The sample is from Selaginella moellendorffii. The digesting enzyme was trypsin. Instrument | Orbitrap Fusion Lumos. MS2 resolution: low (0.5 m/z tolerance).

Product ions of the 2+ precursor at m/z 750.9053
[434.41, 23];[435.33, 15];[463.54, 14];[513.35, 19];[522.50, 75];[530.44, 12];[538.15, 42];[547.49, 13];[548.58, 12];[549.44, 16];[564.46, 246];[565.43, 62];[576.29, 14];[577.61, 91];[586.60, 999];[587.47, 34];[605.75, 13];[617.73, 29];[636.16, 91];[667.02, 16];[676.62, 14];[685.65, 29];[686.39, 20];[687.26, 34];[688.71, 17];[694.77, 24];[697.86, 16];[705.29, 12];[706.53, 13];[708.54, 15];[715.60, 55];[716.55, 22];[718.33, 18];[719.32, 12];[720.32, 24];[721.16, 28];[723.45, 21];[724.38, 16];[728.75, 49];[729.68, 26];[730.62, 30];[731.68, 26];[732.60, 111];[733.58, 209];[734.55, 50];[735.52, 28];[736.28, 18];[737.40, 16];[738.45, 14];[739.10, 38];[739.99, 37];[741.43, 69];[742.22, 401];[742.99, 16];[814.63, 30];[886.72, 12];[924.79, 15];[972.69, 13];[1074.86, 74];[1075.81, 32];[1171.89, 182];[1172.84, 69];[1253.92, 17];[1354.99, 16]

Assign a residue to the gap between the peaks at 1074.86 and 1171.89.
Between the peaks lies a gap of 97.03, matching proline (P), for which the residue mass is 97.05.

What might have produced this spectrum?
ETVPPYERPALTK
Match confidence: confident

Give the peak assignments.
- 685.65: y6
- 814.63: y7
- 1074.86: y9
- 538.15: y9(2+)
- 1171.89: y10
- 586.60: y10(2+)
- 636.16: y11(2+)
- 577.61: y10-H2O(2+)
- 742.22: prec-H2O(2+)
- 1075.81: y9 M+1
- 1172.84: y10 M+1

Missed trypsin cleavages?
No missed cleavages.

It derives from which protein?
monodehydroascorbate reductase (NADH) (SELMODRAFT_170362, D8RD19), residues 80 to 92 (shared; other genes: 1).